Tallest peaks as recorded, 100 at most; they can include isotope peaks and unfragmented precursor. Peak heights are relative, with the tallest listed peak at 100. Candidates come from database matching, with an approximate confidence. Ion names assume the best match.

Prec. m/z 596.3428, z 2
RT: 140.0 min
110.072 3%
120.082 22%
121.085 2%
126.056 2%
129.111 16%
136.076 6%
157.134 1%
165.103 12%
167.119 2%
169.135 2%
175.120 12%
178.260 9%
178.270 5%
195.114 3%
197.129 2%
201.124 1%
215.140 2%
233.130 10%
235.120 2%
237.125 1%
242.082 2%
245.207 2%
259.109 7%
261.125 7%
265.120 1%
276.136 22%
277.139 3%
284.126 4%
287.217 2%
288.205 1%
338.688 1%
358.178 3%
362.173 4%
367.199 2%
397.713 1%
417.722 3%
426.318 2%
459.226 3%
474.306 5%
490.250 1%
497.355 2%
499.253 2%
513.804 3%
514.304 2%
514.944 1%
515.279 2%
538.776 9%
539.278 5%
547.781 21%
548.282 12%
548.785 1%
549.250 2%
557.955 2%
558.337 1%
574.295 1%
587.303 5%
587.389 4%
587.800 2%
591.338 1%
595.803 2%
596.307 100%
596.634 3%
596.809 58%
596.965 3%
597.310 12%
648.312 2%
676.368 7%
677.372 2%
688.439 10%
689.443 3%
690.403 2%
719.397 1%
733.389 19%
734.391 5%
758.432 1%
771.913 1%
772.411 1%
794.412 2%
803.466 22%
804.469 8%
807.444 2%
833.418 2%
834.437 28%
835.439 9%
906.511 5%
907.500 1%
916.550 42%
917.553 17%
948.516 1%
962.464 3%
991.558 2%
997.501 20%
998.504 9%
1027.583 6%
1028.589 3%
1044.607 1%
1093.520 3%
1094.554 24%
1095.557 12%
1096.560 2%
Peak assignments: 120.082 imm. F, 121.085 imm. F 13C, 175.120 y1, 259.109 b2-NH3, 276.136 b2, 277.139 b2 13C, 288.205 y2, 474.306 y4, 513.804 y9-H2O(2+), 514.304 y9-H2O(2+) 13C, 587.389 y5, 688.439 y6, 689.443 y6 13C, 803.466 y7, 804.469 y7 13C, 916.550 y8, 917.553 y8 13C, 1027.583 y9-NH3, 1028.589 y9-NH3 13C, 1044.607 y9
Best candidate: FQIDTISVLR
P(correct): 99%
Mods: none
Molecular formula: C54H90N14O16
Mass error: +4.3 ppm
Bond coverage: 8 of 9
From protein: Hypothetical conserved protein (RHE_CH03849, Q2K3J0)
Protein positions: 110-119
Residues the ladder does not order: S7-V8

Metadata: The sample is from Rhizobium etli CFN 42. The sample: strain: CFN42; material: bacteroids from root nodules; setting: symbiosis with Phaseolus vulgaris; time: 18 days post-inoculation. Digestion was done with trypsin. Tandem mass spectra were obtained on LTQ by means of HCD fragmentation.